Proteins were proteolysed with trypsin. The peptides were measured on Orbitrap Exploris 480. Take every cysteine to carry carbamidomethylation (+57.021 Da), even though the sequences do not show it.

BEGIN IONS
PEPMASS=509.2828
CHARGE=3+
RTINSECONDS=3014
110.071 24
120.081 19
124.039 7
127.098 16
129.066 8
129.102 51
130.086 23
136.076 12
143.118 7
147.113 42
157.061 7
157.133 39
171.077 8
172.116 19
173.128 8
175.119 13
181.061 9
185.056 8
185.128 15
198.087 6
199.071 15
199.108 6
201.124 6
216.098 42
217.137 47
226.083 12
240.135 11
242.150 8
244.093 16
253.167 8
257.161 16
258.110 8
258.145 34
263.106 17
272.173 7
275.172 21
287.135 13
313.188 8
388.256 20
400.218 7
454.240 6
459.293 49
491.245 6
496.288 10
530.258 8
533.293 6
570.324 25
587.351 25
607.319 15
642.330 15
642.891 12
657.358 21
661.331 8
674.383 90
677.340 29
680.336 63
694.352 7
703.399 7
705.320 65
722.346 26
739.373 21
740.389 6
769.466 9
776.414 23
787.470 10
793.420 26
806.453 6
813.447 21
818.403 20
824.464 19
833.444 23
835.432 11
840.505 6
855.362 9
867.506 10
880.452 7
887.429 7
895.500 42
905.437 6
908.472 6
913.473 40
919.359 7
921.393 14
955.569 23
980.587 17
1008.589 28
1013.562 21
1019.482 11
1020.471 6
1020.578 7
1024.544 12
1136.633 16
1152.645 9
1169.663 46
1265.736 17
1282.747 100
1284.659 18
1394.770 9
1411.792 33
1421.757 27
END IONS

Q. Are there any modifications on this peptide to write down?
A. Nope.

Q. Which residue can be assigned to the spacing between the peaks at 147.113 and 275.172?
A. That is a gap of 128.059, so it matches glutamine (Q) (residue mass 128.059).

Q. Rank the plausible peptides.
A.
#1 NEIRPEISQALQK - 0.99

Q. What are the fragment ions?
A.
129.102 y1-H2O
130.086 y1-NH3
147.113 y1
216.098 a2
226.083 b2-H2O
244.093 b2
257.161 y2-H2O
258.145 y2-NH3
275.172 y2
287.135 int SQA
313.188 int QAL
388.256 y3
400.218 int ISQA
459.293 y4
496.288 int EIRP
570.324 y5-NH3
587.351 y5
657.358 y6-NH3
674.383 y6
722.346 b6-NH3
739.373 b6
787.470 y7
835.432 b7-NH3
1013.562 y9
1152.645 y10-NH3
1169.663 y10
1282.747 y11
1394.770 y12-NH3
1411.792 y12

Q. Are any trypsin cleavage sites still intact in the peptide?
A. Missed cleavages: none.

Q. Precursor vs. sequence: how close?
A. Compared with the calculated m/z (509.2826), the error amounts to +0.4 ppm.

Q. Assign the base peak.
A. The peak at m/z 1282.747 is y11: the last 11 residues (IRPEISQALQK), charge 1+.